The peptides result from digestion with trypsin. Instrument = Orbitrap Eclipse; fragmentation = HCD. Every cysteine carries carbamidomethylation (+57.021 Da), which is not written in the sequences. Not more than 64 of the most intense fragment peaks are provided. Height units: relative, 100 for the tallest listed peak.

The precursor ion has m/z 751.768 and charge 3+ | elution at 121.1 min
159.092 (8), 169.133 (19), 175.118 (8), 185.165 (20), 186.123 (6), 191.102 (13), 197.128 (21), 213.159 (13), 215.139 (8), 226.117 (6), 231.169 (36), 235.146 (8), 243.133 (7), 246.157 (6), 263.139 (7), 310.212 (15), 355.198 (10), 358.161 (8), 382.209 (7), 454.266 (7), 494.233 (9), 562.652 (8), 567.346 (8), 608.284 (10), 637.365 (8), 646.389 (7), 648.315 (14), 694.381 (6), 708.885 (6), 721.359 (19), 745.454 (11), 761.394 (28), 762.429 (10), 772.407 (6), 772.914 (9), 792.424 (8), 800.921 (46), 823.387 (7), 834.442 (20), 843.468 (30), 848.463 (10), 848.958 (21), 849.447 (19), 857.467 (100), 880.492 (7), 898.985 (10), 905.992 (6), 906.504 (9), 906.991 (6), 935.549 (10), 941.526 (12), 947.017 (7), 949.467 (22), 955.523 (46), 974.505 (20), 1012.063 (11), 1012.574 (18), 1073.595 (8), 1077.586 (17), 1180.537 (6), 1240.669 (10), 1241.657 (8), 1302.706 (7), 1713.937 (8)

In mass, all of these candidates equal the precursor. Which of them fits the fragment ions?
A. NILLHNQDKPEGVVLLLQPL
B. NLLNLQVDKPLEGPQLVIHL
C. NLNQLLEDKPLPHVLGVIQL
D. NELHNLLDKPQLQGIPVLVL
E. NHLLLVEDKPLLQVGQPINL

D
For the b and y ions, the match counts are 1 for A, 1 for B, 0 for C, 13 for D and 0 for E.

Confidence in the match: 0.99
Identified fragments: y2 = 231.169 | b4 = 494.233 | b5 = 608.284 | b6 = 721.359 | b7 = 834.442 | b8 = 949.467 | b13^2 = 772.407 | b14^2 = 800.921 | b15 = 1713.937 | b15^2 = 857.467 | b16^2 = 905.992 | b17^2 = 955.523 | b18^2 = 1012.063 | y2-H2O = 213.159 | b14-NH3^2 = 792.424 | b15-H2O^2 = 848.463 | b15-NH3^2 = 848.958 | b17-NH3^2 = 947.017 | internal-PV-CO = 169.133 | internal-PV = 197.128 | internal-EL-CO = 215.139 | internal-PQ = 226.117 | internal-EL = 243.133 | internal-IPV = 310.212 | internal-LDKP = 454.266 | internal-PQLQGI = 637.365 | b13^2 iso1 = 772.914